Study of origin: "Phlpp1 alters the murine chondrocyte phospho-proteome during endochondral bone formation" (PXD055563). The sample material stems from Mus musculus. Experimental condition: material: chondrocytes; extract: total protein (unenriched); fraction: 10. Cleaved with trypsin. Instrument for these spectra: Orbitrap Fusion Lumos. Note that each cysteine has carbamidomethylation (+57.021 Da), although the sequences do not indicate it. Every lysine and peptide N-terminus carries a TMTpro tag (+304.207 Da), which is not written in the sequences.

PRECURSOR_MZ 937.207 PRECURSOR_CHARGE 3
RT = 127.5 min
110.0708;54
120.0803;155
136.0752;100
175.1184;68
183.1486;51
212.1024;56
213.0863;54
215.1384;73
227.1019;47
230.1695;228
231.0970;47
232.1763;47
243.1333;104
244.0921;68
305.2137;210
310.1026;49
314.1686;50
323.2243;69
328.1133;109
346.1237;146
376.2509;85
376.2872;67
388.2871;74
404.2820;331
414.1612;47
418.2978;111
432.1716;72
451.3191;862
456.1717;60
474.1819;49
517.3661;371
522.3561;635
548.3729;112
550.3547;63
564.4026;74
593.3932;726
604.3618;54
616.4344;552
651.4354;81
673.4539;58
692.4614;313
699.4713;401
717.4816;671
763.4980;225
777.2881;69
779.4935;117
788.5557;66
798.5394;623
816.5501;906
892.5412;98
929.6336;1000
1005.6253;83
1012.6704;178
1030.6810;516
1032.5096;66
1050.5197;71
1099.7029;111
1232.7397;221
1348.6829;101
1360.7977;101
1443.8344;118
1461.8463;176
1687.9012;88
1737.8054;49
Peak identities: {"213.09": "int(TE-H2O)", "215.14": "int(LT)", "231.10": "int(TE)", "243.13": "int(LE)", "244.09": "int(DQ)", "305.21": "whole tag", "314.17": "int(LEA)", "328.11": "int(TED-H2O)", "346.12": "int(TED)", "376.29": "a1", "404.28": "b1", "432.17": "int(TSDQ)", "451.32": "y1", "474.18": "int(DQTE)", "517.37": "b2", "522.36": "y2", "593.39": "y3", "616.43": "b3", "692.46": "y4", "699.47": "b4-H2O", "717.48": "b4", "763.50": "y5", "788.56": "a5", "798.54": "b5-H2O", "816.55": "b5", "892.54": "y6", "929.63": "b6", "1005.63": "y7", "1012.67": "b7-H2O", "1030.68": "b7", "1099.70": "b8-H2O", "1232.74": "b9", "1360.80": "b10", "1443.83": "b11-H2O", "1461.85": "b11", "1687.90": "b13-H2O"}
Suggested sequence: VLVTVLTSDQTEDVLEAVAAK
Certainty: firm
PTMs: only the fixed ones | Calculated mass: 2808.5981 Da | Intensity explained: 82% | Protein match: Sorting nexin-17 (Snx17, Q8BVL3) | Taxon: Mus musculus